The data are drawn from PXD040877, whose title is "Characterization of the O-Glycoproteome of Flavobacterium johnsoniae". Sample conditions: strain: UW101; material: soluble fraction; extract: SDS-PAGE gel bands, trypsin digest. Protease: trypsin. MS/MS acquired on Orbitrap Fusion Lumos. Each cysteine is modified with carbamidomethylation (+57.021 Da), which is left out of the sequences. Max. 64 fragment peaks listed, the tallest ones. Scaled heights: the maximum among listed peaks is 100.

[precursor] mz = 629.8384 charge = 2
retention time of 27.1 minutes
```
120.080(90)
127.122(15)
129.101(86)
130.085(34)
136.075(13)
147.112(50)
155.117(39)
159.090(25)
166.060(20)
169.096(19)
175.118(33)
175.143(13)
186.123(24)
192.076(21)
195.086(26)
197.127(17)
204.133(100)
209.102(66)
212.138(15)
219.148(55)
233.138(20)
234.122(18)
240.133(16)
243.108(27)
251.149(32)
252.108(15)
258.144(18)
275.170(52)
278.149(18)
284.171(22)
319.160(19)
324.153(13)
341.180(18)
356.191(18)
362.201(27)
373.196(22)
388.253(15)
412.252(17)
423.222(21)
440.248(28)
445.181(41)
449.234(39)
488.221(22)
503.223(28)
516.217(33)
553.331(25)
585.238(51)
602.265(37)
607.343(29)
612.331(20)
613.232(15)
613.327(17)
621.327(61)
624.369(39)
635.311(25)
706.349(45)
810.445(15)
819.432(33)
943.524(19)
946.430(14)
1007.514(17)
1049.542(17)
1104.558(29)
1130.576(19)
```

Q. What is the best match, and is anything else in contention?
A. [Delta:H(2)C(2)]-KGEVIAWSSAGK
Match confidence: 90%
Other candidates: none in contention

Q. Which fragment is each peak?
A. y1 (147.112), y2 (204.133), y3 (275.170), y4 (362.201), y5 (449.234), y6 (635.311), y7 (706.349), y8 (819.432), y11 (1104.558), b1 (155.117), b2 (212.138), b3 (341.180), b4 (440.248), b5 (553.331), b6 (624.369), b7 (810.445), y1-H2O (129.101), y1-NH3 (130.085), y2-H2O (186.123), y3-NH3 (258.144), b3-NH3 (324.153), b4-NH3 (423.222), b6-NH3 (607.343), a1 (127.122), a4 (412.252), parent-NH3(2+) (621.327), imm. W (159.090)